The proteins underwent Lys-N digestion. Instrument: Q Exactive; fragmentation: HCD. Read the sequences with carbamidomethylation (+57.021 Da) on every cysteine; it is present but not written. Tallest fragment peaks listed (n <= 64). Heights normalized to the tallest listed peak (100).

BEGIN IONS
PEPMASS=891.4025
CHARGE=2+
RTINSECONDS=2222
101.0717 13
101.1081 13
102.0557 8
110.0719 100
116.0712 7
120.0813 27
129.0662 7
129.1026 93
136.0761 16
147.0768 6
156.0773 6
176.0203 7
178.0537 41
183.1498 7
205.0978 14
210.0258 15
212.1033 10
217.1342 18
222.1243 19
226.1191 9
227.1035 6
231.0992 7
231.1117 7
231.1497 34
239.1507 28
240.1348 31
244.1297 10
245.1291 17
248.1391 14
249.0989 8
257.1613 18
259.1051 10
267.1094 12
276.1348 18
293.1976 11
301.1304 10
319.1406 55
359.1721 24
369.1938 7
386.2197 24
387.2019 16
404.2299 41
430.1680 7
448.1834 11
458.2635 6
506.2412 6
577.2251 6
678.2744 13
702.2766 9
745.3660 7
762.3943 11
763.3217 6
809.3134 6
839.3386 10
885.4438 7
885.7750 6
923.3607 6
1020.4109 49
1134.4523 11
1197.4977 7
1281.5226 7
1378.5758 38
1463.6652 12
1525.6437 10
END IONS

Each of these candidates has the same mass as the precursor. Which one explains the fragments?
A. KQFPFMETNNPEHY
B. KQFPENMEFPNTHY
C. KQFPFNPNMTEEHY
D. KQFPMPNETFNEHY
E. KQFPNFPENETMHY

Answer: C
Matched b and y ions stand at 10 for A, 8 for B, 16 for C, 9 for D and 11 for E.

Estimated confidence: very strong, 99%
Interpreted peaks:
- 101.0717: immonium Q
- 101.1081: a1
- 102.0557: immonium E
- 110.0719: immonium H
- 120.0813: immonium F
- 136.0761: immonium Y
- 212.1033: internal NP
- 217.1342: internal FP-28
- 231.0992: internal TE
- 239.1507: b2-18
- 240.1348: b2-17
- 245.1291: internal FP
- 248.1391: internal QF-28
- 249.0989: internal EH-18
- 257.1613: b2
- 267.1094: internal EH
- 276.1348: internal QF
- 301.1304: y2-18
- 319.1406: y2
- 359.1721: internal PFN
- 386.2197: b3-18
- 387.2019: b3-17
- 404.2299: b3
- 430.1680: y3-18
- 448.1834: y3
- 506.2412: internal FPFN
- 577.2251: y4
- 678.2744: y5
- 702.2766: internal PNMTEE
- 745.3660: b6-17
- 762.3943: b6
- 763.3217: y12(2+)
- 809.3134: y6
- 923.3607: y7
- 1020.4109: y8
- 1134.4523: y9
- 1281.5226: y10
- 1378.5758: y11
- 1463.6652: b12
- 1525.6437: y12